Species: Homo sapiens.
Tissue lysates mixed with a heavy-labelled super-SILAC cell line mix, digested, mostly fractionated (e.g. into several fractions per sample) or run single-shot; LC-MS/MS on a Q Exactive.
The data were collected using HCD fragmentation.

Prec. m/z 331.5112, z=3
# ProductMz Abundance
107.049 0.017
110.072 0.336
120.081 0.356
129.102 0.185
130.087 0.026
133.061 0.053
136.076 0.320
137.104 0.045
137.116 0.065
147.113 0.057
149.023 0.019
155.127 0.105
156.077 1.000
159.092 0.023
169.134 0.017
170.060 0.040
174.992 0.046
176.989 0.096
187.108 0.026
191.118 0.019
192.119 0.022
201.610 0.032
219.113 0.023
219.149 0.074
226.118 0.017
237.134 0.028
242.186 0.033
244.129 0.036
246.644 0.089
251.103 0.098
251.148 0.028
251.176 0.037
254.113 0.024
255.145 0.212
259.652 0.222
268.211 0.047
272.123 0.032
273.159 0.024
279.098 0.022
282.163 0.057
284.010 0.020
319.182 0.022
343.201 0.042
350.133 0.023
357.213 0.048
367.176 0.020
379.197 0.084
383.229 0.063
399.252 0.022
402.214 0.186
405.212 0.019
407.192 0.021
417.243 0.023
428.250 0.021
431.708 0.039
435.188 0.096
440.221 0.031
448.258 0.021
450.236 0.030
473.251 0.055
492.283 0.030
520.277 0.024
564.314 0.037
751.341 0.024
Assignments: {"y1 +H": 156.077, "y2 +V": 255.145, "y3 +F": 402.214, "y3++": 201.610, "y4 +A": 473.251, "y6 +DY": 751.341, "y7++ +K": 440.221, "b2 +LK": 242.186, "b3 +D": 357.213, "b4 +Y": 520.277, "y2-H2O": 237.134, "y7-NH3++": 431.708, "a4": 492.283, "int(AF-CO)": 191.118, "int(AF)": 219.113, "int(KD)": 244.129, "int(DY-CO)": 251.103, "int(DY)": 279.098, "int(DYA)": 350.133, "int(KDY)": 407.192, "imm. H": 110.072, "imm. F": 120.081, "imm. Y": 136.076}
Matches:
- LKDYAFVH (99%)
PTMs: none; Theoretical neutral mass: 991.5127 Da; Precursor mass error: -1.0 ppm; Intensity explained: 60%; Backbone bonds with an ion: 7 of 7; Source protein: Heterogeneous nuclear ribonucleoprotein R (HNRNPR, O43390); Residues: 373-380; Taxon: Homo sapiens; Measured neutral mass: 991.512 Da; Residues the ladder does not order: none